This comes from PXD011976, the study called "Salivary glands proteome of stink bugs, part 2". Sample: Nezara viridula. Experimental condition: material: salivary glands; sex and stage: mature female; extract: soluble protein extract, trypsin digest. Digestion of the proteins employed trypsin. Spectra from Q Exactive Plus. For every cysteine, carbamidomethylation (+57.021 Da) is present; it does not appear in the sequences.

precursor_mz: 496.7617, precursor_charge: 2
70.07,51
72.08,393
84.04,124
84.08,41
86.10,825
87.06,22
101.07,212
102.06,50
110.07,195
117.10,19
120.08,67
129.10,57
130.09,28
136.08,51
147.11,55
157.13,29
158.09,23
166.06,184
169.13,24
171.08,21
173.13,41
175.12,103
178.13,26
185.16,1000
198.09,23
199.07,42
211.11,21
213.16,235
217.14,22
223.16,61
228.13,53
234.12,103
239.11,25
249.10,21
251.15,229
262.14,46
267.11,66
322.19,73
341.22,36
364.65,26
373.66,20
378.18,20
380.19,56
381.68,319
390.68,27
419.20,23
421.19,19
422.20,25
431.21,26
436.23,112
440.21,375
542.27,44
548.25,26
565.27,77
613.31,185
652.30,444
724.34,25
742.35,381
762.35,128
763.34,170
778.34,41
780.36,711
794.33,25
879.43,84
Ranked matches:
1. LVQSENFR, probability 0.99
Modified residues: none
Calculated monoisotopic mass: 991.5087 Da
Matched intensity: 66%
Source protein: Glycerol-3-phosphate dehydrogenase [NAD(+)] (NEZAVI_LOCUS13055, A0A9P0HMN7)
Location: 184-191
Neutral mass: 991.509 Da
Peak identities: a2 (185.16); imm. L/I (86.10); y6 (780.36); y5 (652.30); imm. V (72.08); y6-H2O++ (381.68); b2 (213.16); imm. Q (101.07); y6-NH3 (763.34); y6-H2O (762.35); imm. E-H2O (84.04); y3 (436.23); y1 (175.12); y7 (879.43); y4 (565.27); y2 (322.19); imm. F (120.08); internal VQ (228.13); imm. E (102.06); b3 (341.22); y6++ (390.68); y7-H2O++ (431.21); y1-NH3 (158.09); y3-NH3 (419.20); imm. N (87.06)
Further peaks fit a co-eluting peptide: IHEAFYGR, charge 2, m/z 496.75; its peaks: b2 (251.15); b3 (380.19); y4 (542.27); y5 (613.31); y6 (742.35)